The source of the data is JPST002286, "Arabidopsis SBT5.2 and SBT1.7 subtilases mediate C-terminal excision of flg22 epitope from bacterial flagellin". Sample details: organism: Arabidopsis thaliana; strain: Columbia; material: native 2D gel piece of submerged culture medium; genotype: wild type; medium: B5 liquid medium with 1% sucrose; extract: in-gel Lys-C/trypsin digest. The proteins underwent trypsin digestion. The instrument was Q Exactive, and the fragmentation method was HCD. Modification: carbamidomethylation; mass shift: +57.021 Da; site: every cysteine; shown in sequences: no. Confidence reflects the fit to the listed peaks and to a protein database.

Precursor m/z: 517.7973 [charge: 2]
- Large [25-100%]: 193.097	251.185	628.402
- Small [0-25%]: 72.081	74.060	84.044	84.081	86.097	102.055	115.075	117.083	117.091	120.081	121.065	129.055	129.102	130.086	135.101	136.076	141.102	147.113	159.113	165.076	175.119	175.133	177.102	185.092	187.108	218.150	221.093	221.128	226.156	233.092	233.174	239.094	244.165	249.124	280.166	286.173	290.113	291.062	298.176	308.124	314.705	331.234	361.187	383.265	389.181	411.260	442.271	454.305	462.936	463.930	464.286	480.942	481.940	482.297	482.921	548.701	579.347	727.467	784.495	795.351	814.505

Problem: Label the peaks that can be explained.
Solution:
- 147.113: y1 +K
- 218.150: y2 +A
- 331.234: y3 +L
- 628.402: y6 +PSL
- 314.705: y6(2+)
- 727.467: y7 +V
- 814.505: y8 +S
- 221.093: b2 +GY
- 308.124: b3 +S
- 129.102: y1-H2O
- 130.086: y1-NH3
- 290.113: b3-H2O
- 389.181: b4-H2O
- 193.097: a2
- 159.113: internal SV-CO
- 185.092: internal PS
- 187.108: internal SV
- 280.166: internal PSL-H2O
- 298.176: internal PSL
- 411.260: internal PSLL
- 482.297: internal PSLLA
- 72.081: imm(V)
- 84.081: imm(K-NH3)
- 86.097: imm(L/I)
- 136.076: imm(Y)

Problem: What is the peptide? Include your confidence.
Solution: GYSVPSLLAK
Posterior probability: 99%